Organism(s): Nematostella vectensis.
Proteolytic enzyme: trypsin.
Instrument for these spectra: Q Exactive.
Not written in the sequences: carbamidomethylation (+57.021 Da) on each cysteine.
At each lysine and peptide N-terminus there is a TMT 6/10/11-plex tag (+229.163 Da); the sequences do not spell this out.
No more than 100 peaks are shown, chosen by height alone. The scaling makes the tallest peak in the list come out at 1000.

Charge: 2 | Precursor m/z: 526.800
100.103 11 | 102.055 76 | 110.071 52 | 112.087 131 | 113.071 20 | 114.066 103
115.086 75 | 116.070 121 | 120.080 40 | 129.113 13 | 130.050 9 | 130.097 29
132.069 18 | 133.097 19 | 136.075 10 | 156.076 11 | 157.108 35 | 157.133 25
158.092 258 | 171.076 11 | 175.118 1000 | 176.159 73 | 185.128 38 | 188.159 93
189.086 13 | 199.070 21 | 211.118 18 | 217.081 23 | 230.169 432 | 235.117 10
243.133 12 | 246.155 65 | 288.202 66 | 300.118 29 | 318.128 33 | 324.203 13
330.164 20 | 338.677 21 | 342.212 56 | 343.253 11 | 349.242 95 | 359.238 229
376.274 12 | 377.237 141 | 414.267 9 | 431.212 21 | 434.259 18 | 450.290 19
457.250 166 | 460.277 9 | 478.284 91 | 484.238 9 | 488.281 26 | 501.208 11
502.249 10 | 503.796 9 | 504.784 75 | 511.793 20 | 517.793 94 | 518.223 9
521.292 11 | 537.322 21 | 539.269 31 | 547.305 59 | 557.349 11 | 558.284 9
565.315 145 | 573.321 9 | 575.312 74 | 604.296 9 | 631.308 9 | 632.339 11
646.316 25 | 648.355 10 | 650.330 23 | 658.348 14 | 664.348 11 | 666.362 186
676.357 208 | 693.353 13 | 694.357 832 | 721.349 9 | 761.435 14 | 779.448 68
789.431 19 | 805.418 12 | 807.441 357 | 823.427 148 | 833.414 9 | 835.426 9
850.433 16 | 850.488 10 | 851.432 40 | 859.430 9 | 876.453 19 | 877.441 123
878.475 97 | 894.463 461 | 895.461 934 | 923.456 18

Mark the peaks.
102.055 immonium E
112.087 immonium R-NH3
120.080 immonium F
129.113 immonium R
157.108 y1-H2O+
157.133 int(LA-CO)
158.092 y1-NH3+
171.076 int(TS-H2O)
175.118 y1+
185.128 int(LA)
189.086 int(TS)
199.070 int(SE-H2O)
217.081 int(SE)
230.169 whole tag
243.133 int(EL)
246.155 y2+
300.118 int(TSE-H2O)
318.128 int(TSE)
330.164 int(SEL)
342.212 y3-NH3+
349.242 a1+
359.238 y3+
377.237 b1+
431.212 int(TSEL)
450.290 a2+
460.277 b2-H2O+
478.284 b2+
488.281 y4+
517.793 p-H2O++
537.322 a3+
547.305 b3-H2O+
558.284 y5-NH3+
565.315 b3+
575.312 y5+
658.348 y6-H2O+
666.362 a4+
676.357 y6+
694.357 b4+
779.448 a5+
789.431 b5-H2O+
807.441 b5+
850.488 a6+
878.475 b6+

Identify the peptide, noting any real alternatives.
1) FTSELAR (confident)